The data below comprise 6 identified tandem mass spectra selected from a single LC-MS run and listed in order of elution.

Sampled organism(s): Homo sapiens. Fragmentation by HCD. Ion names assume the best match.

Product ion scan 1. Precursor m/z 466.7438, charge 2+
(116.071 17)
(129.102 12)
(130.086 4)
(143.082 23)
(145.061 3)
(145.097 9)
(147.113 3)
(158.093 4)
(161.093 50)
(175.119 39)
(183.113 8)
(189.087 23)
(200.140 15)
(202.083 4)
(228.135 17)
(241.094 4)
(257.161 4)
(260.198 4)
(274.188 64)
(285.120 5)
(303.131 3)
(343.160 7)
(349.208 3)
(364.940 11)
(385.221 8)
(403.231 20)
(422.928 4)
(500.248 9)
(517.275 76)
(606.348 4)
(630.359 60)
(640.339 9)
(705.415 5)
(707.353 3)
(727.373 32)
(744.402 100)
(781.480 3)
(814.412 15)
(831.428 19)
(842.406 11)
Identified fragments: 175.12 = y1, 274.19 = y2, 403.23 = y3, 517.28 = y4, 630.36 = y5, 744.40 = y6, 831.43 = y7, 189.09 = b2, 303.13 = b3, 158.09 = y1-17, 257.16 = y2-17, 385.22 = y3-18, 500.25 = y4-17, 727.37 = y6-17, 814.41 = y7-17, 285.12 = b3-18, 161.09 = a2, 200.14 = internal NL-28, 202.08 = internal SN, 228.14 = internal NL, 343.16 = internal NEV
Sequences that fit:
#1 TSNLNEVR [99%]

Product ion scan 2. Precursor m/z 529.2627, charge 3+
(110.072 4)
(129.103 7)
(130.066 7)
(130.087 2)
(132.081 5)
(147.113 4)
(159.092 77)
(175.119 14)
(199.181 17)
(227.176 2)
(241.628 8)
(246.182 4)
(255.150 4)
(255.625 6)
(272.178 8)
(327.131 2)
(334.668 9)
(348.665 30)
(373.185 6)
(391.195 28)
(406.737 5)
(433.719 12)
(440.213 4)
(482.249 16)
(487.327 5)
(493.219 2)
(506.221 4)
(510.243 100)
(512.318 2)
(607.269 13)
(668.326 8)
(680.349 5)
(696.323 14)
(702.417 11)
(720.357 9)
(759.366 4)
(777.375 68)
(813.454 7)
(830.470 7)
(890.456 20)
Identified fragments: 175.12 = y1, 391.20 = y3, 506.22 = y4, 607.27 = y5, 720.36 = y6, 777.38 = y7, 890.46 = y8, 373.19 = b3, 510.24 = b4, 255.63 = b4(2+), 696.32 = b5, 348.67 = b5(2+), 433.72 = b7(2+), 759.37 = y7-18, 493.22 = b4-17, 482.25 = a4, 668.33 = a5, 110.07 = immonium H, 159.09 = immonium W
Sequences that fit:
#1 RESHWIGLTDSER [99%]

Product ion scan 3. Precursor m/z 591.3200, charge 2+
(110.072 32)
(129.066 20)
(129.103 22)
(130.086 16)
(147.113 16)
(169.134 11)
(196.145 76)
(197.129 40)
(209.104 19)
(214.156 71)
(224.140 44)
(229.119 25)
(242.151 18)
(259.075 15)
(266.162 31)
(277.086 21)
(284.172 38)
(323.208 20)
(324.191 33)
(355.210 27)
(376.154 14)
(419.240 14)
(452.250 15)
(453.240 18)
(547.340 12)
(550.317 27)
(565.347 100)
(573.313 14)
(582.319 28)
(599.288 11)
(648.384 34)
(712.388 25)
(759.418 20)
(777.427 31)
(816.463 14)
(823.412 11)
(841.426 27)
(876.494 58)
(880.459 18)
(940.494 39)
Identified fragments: 147.11 = y1, 284.17 = y2, 355.21 = y3, 565.35 = y5, 712.39 = y6, 841.43 = y7, 940.49 = y8, 242.15 = b2, 129.10 = y1-18, 130.09 = y1-17, 266.16 = y2-18, 648.38 = y6-64, 777.43 = y7-64, 823.41 = y7-18, 876.49 = y8-64, 224.14 = b2-18, 323.21 = b3-18, 324.19 = b3-17, 452.25 = b4-18, 453.24 = b4-17, 599.29 = b5-18, 880.46 = b8-18, 214.16 = a2, 582.32 = parent-18(2+), 209.10 = internal AH, 229.12 = internal VE, 259.08 = internal EM[Oxidation]-18, 277.09 = internal EM[Oxidation], 376.15 = internal VEM[Oxidation], 419.24 = internal PLAH, 110.07 = immonium H
Sequences that fit:
#1 QIVEM[Oxidation]PLAHK [99%]

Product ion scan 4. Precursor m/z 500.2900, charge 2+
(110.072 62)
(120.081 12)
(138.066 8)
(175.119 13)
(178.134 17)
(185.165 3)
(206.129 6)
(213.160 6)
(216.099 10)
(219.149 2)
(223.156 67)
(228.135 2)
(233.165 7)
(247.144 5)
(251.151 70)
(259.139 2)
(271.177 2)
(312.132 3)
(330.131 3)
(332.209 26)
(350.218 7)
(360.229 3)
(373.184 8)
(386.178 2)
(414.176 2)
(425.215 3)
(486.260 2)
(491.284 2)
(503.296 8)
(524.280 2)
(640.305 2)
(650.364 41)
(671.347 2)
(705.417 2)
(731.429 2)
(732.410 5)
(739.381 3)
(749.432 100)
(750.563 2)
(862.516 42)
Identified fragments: 175.12 = y1, 503.30 = y4, 650.36 = y5, 749.43 = y6, 862.52 = y7, 251.15 = b2, 350.22 = b3, 259.14 = y2-17, 373.18 = y3-17, 731.43 = y6-18, 732.41 = y6-17, 332.21 = b3-18, 223.16 = a2, 491.28 = parent-18(2+), 185.17 = internal LV-28, 213.16 = internal LV, 216.10 = internal NT, 219.15 = internal VF-28, 228.14 = internal IN, 247.14 = internal VF, 360.23 = internal LVF, 110.07 = immonium H, 120.08 = immonium F
Sequences that fit:
#1 HLVFINTR [99%]

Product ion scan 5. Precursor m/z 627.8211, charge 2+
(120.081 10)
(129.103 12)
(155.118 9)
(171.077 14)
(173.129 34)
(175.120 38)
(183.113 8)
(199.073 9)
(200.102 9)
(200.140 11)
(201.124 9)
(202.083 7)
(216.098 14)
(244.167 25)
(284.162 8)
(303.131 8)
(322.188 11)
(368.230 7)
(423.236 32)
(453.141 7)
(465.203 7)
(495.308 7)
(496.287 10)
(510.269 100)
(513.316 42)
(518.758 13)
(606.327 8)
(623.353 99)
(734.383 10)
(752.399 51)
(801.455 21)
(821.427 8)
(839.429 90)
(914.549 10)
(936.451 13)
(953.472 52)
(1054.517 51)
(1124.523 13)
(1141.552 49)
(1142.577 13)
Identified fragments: 175.12 = y1, 322.19 = y2, 423.24 = y3, 510.27 = y4, 623.35 = y5, 752.40 = y6, 839.43 = y7, 953.47 = y8, 1054.52 = y9, 1141.55 = y10, 201.12 = b2, 606.33 = y5-17, 734.38 = y6-18, 936.45 = y8-17, 518.76 = y9-18(2+), 1124.52 = y10-17, 183.11 = b2-18, 284.16 = b3-18, 173.13 = a2, 202.08 = internal NS, 216.10 = internal TN, 303.13 = internal STN, 120.08 = immonium F
Sequences that fit:
#1 ISTNSELSTFR [99%]

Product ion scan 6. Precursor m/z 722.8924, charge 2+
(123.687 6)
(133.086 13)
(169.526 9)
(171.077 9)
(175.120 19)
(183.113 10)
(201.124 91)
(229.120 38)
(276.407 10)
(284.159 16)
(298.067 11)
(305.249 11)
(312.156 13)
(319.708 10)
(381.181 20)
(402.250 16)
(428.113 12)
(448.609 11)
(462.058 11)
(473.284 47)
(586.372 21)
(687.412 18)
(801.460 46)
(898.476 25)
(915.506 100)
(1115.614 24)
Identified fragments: 175.12 = y1, 402.25 = y3, 473.28 = y4, 586.37 = y5, 687.41 = y6, 801.46 = y7, 915.51 = y8, 1115.61 = y10, 229.12 = b2, 898.48 = y8-17, 312.16 = b3-18, 201.12 = a2
Sequences that fit:
#1 DLTSLNNTLANIR [99%]